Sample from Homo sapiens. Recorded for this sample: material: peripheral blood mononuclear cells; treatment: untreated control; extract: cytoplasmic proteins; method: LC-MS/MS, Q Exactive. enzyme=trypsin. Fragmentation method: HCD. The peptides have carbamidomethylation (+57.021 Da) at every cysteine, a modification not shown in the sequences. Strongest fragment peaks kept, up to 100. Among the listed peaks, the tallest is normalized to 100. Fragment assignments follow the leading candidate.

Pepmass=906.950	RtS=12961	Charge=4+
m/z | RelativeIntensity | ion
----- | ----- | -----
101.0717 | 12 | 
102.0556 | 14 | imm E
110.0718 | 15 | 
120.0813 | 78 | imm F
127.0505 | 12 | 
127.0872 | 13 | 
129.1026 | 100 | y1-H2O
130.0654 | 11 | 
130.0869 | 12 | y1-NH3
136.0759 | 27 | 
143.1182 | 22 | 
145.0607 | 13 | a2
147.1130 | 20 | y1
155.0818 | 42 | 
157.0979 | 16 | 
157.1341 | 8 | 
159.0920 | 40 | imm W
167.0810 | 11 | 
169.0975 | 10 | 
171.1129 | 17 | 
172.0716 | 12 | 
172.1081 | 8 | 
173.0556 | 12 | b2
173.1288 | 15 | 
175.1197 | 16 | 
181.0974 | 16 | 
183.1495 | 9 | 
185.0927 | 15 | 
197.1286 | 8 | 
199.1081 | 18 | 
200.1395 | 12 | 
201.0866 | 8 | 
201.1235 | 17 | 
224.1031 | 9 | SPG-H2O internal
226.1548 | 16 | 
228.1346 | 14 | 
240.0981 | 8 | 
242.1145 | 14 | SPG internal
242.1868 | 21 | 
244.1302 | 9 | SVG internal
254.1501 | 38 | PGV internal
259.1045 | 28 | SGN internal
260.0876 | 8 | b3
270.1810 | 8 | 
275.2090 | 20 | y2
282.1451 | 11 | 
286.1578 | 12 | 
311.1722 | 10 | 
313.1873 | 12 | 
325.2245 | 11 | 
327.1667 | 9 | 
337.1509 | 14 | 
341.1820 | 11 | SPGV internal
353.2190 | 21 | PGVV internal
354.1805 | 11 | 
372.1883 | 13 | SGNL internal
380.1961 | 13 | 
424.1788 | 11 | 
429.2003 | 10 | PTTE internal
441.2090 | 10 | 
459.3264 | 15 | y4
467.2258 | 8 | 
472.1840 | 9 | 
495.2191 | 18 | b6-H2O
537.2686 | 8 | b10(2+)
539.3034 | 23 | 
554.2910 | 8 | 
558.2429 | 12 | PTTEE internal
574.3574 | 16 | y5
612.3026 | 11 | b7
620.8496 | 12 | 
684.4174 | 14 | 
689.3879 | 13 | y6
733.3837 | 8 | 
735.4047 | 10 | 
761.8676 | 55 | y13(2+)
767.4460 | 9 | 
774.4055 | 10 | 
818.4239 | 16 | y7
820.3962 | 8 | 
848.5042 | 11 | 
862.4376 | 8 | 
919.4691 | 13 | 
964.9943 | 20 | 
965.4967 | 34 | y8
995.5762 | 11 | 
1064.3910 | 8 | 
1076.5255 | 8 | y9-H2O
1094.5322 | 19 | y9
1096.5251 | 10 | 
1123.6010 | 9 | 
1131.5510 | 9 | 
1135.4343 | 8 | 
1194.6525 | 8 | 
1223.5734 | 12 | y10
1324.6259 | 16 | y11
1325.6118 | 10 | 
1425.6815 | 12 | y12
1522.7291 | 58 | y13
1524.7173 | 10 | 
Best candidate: GDSPGVVWFKDSVGVSGNLSLPTTEEFEDDAIKK as its M+1 isotope
Confidence: very likely, 85%
Modifications: none
Bonds covered: 16 of 33
Protein: Caspase-1 (CASP1, P29466)
Neutral mass: 3623.771 Da (M+1 peak)